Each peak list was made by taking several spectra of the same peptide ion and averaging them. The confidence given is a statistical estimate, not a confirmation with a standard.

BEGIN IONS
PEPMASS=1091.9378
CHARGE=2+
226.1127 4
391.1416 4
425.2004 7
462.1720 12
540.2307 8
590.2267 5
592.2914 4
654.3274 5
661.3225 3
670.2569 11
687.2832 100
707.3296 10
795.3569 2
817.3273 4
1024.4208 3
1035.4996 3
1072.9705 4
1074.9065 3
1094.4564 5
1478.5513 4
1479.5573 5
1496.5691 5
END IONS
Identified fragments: 391.1416 -> y3 | 462.1720 -> y4 | 590.2267 -> y5 | 687.2832 -> y6 | 592.2914 -> b5 | 707.3296 -> b6 | 1496.5691 -> b14 | 670.2569 -> y6-17 | 1478.5513 -> b14-18 | 1479.5573 -> b14-17 | 226.1127 -> PQ internal | 425.2004 -> PQAQ internal | 540.2307 -> PQAQD internal
Candidate: FFSPLDSDNGDDGEPQAQDE
Probability: 0.90
Chemical formula: C91H127N23O40
Calculated mass: 2181.8611 Da
Matched intensity: 84%
Cleavages seen: 6 of 19
Residues the ladder does not order: F1-L5, S7-E14, Q18-E20

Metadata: The analysed material came from Zea mays. Ions fragmented via CID.